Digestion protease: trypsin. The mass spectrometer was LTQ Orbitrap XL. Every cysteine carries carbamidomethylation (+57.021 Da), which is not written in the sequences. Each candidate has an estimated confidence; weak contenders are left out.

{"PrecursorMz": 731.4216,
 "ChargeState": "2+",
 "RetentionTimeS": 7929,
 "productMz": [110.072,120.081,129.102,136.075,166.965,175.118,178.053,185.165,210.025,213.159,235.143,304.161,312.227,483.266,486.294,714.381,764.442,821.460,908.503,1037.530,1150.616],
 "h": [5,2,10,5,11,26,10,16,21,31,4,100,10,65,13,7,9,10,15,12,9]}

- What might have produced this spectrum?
  VLVLESGPAIPPNR - 99%

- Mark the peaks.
  y1	175.118
a2	185.165
b2	213.159
b3	312.227
y4	483.266
y7	764.442
y8	821.460
y10	1037.530
y11	1150.616

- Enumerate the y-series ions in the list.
  y1, y4, y7, y8, y10 and y11.

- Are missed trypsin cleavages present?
  It has none.

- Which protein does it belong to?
  Dehydrogenase subunit (PP_1661, Q88MB3), residues 37 to 50.

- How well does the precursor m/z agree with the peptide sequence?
  Error -4.4 ppm vs. calculated m/z 731.4248.